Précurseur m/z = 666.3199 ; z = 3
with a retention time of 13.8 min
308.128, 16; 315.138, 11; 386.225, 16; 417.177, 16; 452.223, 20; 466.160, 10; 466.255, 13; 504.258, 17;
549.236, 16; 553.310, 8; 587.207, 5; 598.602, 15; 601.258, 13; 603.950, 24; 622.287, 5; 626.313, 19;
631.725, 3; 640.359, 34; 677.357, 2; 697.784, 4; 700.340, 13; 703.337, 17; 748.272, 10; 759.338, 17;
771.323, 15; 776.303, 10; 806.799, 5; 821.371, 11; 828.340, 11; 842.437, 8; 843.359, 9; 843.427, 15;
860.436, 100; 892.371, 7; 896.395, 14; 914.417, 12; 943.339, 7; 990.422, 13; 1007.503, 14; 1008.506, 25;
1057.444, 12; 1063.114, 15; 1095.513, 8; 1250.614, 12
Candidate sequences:
1. VAGQEDFGWFGYSLHGAR (confidence 0.90)
PTMs: none | Calculated monoisotopic mass: 1995.9228 Da | Precursor error: +7.6 ppm | Matched intensity: 36% | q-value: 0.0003 | Neutral mass: 1995.938 Da | Residues the ladder does not order: V1-Q4, E5-F7, G8-W9, G11-Y12, L14-R18
Fragment annotation: y8 (860.44); y6 (640.36); y9++ (504.26); y8-NH3 (843.43); y9 (1007.50); b9 (990.42); y11 (1250.61); y14++ (821.37); y5 (553.31); y8-H2O (842.44)

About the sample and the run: Protease for the digest: trypsin.